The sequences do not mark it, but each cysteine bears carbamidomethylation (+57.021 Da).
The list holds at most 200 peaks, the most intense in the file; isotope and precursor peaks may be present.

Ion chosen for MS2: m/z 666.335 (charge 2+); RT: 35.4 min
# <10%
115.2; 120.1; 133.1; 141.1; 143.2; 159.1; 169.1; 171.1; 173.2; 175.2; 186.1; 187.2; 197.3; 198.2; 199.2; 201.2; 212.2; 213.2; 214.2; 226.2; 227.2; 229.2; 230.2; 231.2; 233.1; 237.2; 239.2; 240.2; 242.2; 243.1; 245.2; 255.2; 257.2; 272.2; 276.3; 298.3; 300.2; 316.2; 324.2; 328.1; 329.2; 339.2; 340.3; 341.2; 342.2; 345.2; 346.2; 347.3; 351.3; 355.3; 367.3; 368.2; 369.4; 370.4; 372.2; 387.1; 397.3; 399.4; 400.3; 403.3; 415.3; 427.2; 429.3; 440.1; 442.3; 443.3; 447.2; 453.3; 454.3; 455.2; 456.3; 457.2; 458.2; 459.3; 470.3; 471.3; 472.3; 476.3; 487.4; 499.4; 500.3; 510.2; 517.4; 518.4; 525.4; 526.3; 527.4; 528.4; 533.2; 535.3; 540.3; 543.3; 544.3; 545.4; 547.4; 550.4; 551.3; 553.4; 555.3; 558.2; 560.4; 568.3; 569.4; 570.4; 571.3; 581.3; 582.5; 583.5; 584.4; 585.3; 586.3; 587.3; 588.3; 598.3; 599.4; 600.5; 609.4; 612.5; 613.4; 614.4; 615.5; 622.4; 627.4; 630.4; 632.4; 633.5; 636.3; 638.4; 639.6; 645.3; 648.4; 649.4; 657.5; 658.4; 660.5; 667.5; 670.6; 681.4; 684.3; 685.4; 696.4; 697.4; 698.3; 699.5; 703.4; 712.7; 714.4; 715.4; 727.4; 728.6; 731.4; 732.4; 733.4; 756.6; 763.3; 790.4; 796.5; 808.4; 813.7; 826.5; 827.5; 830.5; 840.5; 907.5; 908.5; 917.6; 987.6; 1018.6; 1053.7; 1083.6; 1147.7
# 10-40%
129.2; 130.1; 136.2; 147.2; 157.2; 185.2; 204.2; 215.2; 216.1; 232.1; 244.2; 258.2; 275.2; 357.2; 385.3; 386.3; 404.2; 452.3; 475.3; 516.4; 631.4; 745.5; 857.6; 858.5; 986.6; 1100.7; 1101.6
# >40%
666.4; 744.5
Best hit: ACNEILDLQQK, probability 99%
Modifications: only the fixed ones | Formula: C55H94N16O20S | Theoretical neutral mass: 1330.6551 Da | Explained intensity: 27% | From protein: Uncharacterized protein (A0A913WWE5) | Residues whose order the peaks leave open: A1-C2
What each peak is: 744.5 y6; 129.2 y1-H2O; 631.4 y5; 857.6 y7; 1100.7 y9; 232.1 b2; 516.4 y4; 275.2 y2; 204.2 a2; 475.3 b4; 745.5 y6 13C; 1101.6 y9 13C; 147.2 y1; 385.3 y3-H2O; 858.5 y7 13C; 986.6 y8; 257.2 y2-H2O; 346.2 b3; 403.3 y3; 458.2 b4-NH3; 328.1 b3-H2O; 447.2 a4; 457.2 b4-H2O; 657.5 p-H2O 2+; 476.3 b4 13C; 632.4 y5 13C; 987.6 y8 13C; 571.3 b5-NH3; 588.3 b5

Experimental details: The sample was prepared from Exaiptasia diaphana. Conditions of this sample: material: host tissue fraction (symbionts removed). The proteins were cleaved with trypsin. Instrument used: Orbitrap Fusion Lumos. Fragmentation used: HCD. Fragment tolerance: 0.5 m/z.